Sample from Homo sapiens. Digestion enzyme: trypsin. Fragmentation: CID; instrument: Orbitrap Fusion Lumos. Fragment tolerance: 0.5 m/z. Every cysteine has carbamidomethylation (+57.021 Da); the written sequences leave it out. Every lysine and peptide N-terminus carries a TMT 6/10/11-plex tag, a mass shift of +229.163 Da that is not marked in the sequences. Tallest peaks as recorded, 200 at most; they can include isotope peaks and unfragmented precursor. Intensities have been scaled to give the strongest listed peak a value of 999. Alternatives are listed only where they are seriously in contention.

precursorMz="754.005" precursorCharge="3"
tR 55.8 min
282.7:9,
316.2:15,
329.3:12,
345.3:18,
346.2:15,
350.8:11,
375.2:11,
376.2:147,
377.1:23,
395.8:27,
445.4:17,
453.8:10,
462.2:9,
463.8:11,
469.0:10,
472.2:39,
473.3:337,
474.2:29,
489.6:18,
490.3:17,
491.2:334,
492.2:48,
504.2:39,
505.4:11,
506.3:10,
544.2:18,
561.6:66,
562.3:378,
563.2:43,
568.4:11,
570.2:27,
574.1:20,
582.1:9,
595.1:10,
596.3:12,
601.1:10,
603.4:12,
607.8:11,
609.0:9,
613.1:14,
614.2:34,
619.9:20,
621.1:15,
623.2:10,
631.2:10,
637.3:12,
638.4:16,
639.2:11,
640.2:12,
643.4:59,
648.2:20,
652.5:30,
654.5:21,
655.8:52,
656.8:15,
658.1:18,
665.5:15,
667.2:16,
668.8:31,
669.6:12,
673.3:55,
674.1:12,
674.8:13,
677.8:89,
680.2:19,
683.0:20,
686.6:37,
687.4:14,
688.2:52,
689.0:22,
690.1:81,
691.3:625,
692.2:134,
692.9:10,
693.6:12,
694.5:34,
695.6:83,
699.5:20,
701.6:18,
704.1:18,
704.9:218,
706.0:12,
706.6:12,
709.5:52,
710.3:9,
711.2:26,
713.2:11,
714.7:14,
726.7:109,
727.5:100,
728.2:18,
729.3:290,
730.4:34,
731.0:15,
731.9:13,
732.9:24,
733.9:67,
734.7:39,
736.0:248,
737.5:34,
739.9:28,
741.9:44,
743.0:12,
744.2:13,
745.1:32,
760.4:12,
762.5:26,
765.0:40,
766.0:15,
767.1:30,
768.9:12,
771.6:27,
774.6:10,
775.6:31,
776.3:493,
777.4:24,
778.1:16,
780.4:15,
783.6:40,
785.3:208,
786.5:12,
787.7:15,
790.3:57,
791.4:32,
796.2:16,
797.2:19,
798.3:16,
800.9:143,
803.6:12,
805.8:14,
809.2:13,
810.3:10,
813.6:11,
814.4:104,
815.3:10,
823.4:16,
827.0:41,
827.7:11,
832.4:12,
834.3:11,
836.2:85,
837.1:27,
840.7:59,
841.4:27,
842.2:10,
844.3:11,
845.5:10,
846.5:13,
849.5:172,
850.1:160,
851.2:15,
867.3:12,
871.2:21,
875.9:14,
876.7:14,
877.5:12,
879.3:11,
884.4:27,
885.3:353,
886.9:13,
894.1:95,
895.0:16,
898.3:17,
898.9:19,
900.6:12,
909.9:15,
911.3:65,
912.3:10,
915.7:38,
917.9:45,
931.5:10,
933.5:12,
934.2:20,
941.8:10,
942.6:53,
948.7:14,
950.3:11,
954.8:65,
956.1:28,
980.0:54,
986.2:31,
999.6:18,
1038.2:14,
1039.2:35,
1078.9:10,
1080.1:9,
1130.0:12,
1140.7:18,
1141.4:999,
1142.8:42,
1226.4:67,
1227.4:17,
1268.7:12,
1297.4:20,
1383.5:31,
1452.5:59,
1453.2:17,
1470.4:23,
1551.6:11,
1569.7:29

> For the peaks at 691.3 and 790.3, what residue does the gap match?
The peaks are 99.0 apart, matching valine (V) with residue mass 99.1.

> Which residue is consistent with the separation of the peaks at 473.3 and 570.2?
That is a gap of 96.9, so it matches proline (P) (residue mass 97.1).

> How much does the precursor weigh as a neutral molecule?
2258.993 Da, the result of (m/z minus 1.00728) times 3.

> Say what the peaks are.
y1 +K at 376.2, y2 +D at 491.2, y3 +A at 562.3, y4 +E at 691.3, y5 +V at 790.3, y10++ at 695.6, b2 +DQ at 473.3, b3 +P at 570.2, b5 +PF at 814.4, b10 at 1383.5, b11 +S at 1470.4, b11++ at 736.0, b12 +V at 1569.7, b12++ at 785.3, b13++ +E at 850.1, b14++ +A at 885.3, b10-H3PO4++ at 643.4, b11-H2O at 1452.5, b11-H2O++ at 726.7, b12-H2O++ at 776.3, b13-H3PO4++ at 800.9, b14-H3PO4++ at 836.2, b15-H3PO4++ at 894.1, y1 13C at 377.1, y2 13C at 492.2, y3 13C at 563.2, y5 13C at 791.4, b5 13C at 815.3

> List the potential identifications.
{"DQPPFGDS(+79.97)DDSVEADK": "99%"}

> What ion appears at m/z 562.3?
m/z 562.3 = y3; the last 3 residues (ADK), charge 1+.